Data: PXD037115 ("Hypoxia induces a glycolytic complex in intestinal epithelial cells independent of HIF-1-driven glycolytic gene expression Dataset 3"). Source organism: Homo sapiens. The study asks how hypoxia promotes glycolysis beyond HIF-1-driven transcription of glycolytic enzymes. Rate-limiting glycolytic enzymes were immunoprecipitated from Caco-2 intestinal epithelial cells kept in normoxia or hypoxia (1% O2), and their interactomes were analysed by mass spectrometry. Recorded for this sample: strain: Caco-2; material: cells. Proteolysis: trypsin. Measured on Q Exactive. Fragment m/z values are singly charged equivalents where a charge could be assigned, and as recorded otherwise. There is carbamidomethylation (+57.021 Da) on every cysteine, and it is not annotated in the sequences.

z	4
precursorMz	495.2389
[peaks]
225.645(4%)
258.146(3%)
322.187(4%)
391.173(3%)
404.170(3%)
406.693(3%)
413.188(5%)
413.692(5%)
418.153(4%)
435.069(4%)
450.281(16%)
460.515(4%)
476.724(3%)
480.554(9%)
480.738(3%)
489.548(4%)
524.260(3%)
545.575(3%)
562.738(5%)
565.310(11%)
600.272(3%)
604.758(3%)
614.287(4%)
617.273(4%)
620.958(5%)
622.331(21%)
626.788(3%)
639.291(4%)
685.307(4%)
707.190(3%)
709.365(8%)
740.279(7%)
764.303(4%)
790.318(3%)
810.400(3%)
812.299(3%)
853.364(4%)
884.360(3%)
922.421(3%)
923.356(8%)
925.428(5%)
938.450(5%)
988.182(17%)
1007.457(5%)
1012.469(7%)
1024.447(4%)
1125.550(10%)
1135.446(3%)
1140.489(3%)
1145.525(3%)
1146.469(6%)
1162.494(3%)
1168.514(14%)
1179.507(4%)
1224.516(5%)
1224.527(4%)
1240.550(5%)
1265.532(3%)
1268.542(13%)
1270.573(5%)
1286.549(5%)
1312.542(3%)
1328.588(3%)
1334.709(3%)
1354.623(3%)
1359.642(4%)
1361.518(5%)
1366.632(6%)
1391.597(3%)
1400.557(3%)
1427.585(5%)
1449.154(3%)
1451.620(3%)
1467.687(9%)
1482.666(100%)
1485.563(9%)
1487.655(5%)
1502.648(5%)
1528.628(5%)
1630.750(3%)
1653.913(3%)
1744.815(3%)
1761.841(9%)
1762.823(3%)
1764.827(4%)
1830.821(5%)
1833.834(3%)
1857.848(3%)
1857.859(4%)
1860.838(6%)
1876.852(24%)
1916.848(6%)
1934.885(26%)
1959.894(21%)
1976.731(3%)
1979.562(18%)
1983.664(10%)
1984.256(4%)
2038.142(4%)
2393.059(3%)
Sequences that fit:
* TDLEKDIISDTSGDFRK with a potassium ion in place of a proton (+37.956 Da); the site is not settled (good)
Interpreted peaks: [(450.28, "y(3)"), (225.65, "y(3)^2"), (565.31, "y(4)"), (622.33, "y(5)"), (709.37, "y(6)"), (810.40, "y(7)"), (925.43, "y(8)"), (1012.47, "y(9)"), (1125.55, "y(10)"), (1391.60, "y(12)"), (1761.84, "y(15)"), (1876.85, "y(16)"), (740.28, "b(6)"), (853.36, "b(7)"), (1168.51, "b(10)"), (1528.63, "b(14)"), (1630.75, "y(14)-18"), (1744.82, "y(15)-17")]